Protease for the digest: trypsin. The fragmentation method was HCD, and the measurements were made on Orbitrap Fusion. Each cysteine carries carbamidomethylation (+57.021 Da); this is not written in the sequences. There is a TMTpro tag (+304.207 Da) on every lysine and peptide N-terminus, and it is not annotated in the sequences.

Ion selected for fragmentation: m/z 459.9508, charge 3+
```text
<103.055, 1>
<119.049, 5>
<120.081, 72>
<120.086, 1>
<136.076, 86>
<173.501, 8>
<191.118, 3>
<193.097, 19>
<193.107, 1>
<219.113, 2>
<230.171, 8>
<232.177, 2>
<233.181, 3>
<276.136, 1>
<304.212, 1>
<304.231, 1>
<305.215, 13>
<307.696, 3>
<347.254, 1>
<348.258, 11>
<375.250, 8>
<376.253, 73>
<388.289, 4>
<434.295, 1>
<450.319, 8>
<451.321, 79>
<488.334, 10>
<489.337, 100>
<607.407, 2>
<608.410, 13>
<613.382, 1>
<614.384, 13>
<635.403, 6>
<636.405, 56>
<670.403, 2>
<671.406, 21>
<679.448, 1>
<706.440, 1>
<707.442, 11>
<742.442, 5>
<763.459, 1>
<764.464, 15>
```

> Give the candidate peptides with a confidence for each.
{"AIFAGYK": "secure, 99%"}

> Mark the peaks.
489.337 b2, 136.076 imm(Y), 451.321 y1, 376.253 b1, 120.081 imm(F), 636.405 b3, 671.406 y3, 764.464 b5, 608.410 a3, 305.215 intact tag, 614.384 y2, 348.258 a1, 707.442 b4, 742.442 y4, 307.696 y2++, 191.118 FA-CO internal, 219.113 FA internal, 679.448 a4, 434.295 y1-NH3, 276.136 FAG internal

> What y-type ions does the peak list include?
y1, y2, y3 and y4.